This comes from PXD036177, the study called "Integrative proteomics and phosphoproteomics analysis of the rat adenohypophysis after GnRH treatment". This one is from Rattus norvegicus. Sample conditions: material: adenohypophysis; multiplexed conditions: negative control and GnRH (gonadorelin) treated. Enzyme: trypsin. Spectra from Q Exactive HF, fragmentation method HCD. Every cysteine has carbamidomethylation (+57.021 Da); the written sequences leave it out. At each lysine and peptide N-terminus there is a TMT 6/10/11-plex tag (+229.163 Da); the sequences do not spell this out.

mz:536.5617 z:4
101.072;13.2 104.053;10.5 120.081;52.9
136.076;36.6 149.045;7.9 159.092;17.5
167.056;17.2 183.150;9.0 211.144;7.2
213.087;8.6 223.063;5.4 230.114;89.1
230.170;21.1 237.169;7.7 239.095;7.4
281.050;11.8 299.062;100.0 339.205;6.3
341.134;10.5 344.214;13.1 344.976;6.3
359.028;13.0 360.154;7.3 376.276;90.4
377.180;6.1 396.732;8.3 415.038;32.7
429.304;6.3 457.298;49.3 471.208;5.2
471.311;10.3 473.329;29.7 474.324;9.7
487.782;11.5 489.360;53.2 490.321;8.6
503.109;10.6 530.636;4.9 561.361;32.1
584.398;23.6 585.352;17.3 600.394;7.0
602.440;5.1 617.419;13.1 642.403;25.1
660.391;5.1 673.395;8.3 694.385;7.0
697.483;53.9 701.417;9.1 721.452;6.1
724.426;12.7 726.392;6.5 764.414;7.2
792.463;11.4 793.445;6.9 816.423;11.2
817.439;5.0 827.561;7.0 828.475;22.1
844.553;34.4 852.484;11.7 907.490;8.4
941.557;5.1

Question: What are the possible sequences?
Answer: FIAYQFTDTPLQIK
Match confidence: very strong, 99%

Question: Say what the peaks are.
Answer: y1 (376.276) | y2 (489.360) | y3 (617.419) | y5 (827.561) | b2 (490.321) | b3 (561.361) | b4 (724.426) | b5 (852.484) | y3-NH3 (600.394) | internal PLQ (339.205) | internal QFT (377.180) | immonium Q (101.072) | immonium F (120.081) | immonium Y (136.076) | cleaved tag (230.170)